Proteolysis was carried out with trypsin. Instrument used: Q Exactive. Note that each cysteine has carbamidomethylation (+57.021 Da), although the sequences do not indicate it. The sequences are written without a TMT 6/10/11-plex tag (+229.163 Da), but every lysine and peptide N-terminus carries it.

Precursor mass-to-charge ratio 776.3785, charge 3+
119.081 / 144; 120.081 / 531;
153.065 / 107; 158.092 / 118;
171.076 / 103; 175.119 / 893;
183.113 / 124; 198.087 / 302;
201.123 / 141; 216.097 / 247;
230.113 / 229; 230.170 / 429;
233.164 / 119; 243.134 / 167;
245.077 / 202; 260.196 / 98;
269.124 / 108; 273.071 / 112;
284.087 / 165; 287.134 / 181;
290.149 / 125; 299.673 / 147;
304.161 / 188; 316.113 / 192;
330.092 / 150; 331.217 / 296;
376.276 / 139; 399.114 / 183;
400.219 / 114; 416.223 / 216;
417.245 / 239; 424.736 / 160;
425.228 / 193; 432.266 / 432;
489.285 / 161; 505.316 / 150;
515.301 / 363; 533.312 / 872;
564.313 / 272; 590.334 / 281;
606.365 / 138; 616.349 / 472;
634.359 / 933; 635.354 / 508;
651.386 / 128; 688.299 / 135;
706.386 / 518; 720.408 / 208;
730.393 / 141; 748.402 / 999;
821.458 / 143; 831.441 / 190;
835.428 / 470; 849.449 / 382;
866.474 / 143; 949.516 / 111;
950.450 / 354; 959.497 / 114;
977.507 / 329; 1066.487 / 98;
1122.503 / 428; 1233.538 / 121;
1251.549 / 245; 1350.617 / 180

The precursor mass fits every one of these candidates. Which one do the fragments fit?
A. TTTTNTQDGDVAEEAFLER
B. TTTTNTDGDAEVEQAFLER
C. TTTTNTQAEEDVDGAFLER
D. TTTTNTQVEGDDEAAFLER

The answer is TTTTNTQVEGDDEAAFLER, option D. Ion types: b and y; matched: 13 for A, 11 for B, 13 for C and 18 for D.

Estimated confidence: 0.99
Marked peaks:
120.08	imm(F)
158.09	y_1-NH3
175.12	y_1
198.09	internal TN-H2O
216.10	internal TN
230.11	internal TQ
230.17	whole tag
243.13	internal LE
245.08	internal DE
287.13	y_2-NH3
290.15	internal AAF
304.16	y_2
316.11	internal DEA
331.22	b_1
400.22	y_3-NH3
417.25	y_3
432.27	b_2
505.32	a_3
515.30	b_3-H2O
533.31	b_3
564.31	y_4
606.37	a_4
616.35	b_4-H2O
634.36	b_4
635.35	y_5
706.39	y_6
720.41	a_5
730.39	b_5-H2O
748.40	b_5
821.46	a_6
831.44	b_6-H2O
835.43	y_7
849.45	b_6
949.52	a_7
950.45	y_8
959.50	b_7-H2O
977.51	b_7
1122.50	y_10
1233.54	y_11-H2O
1251.55	y_11
1350.62	y_12